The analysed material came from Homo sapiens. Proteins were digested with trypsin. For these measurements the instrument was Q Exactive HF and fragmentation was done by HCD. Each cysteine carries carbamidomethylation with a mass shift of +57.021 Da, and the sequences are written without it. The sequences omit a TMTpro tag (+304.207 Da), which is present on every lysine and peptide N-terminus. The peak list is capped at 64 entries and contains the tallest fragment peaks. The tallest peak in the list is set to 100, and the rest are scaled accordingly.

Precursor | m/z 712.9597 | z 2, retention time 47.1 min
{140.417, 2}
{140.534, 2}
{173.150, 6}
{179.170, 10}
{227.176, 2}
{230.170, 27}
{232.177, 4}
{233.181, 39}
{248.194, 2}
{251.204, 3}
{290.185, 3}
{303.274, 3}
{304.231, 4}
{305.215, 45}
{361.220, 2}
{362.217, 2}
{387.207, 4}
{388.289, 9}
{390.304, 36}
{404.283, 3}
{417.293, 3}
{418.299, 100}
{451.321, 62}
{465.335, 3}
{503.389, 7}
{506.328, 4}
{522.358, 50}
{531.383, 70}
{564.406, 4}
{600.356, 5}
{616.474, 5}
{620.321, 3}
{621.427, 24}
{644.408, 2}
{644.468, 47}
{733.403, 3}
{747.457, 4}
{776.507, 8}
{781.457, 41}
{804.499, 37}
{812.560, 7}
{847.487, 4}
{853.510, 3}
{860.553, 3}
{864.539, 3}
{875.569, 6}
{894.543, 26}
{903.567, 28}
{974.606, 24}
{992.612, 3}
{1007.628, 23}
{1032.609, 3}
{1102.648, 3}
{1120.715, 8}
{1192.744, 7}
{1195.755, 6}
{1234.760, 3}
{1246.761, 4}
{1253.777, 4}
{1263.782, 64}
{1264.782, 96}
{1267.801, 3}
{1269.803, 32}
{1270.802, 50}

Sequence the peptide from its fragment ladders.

The precursor appears at m/z 712.9597 with charge 2+; its neutral mass is 1423.905 Da.

y series | from C-terminus | start H2O + H+ (19.018):
y1 451.321: +432.303 = K(+304.21)
y2 522.358: +71.037 = A
y3 621.427: +99.069 = V
y4 781.457: +160.030 = C(+57.02)
y5 894.543: +113.086 = L/I
y6 1007.628: +113.085 = L/I
Subtracting the last y ion from MH+: 417.28 = L/I with the terminal +304.21

b ions, from the N-terminus, starting at a proton (1.007):
b1 418.299: +417.292 = L/I with the terminal +304.21
b2 531.383: +113.084 = L/I
b3 644.468: +113.085 = L/I
b4 804.499: +160.031 = C(+57.02)
b5 903.567: +99.068 = V
b6 974.606: +71.039 = A
End of the b ladder to MH+ - H2O: 432.30 = K(+304.21)

LLLCVAK, calculated mass 1423.908 Da, is the peptide that was matched. Telling L from I takes more than these masses.

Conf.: 0.99
Labelled peaks: b1 at 418.299, b2 at 531.383, y1 at 451.321, y2 at 522.358, b3 at 644.468, intact tag at 305.215, y4 at 781.457, b4 at 804.499, a1 at 390.304, b5 at 903.567, y5 at 894.543, b6 at 974.606, y3 at 621.427, y6 at 1007.628, a4 at 776.507, a2 at 503.389, a5 at 875.569, a3 at 616.474, internal LLC at 387.207, internal LL at 227.176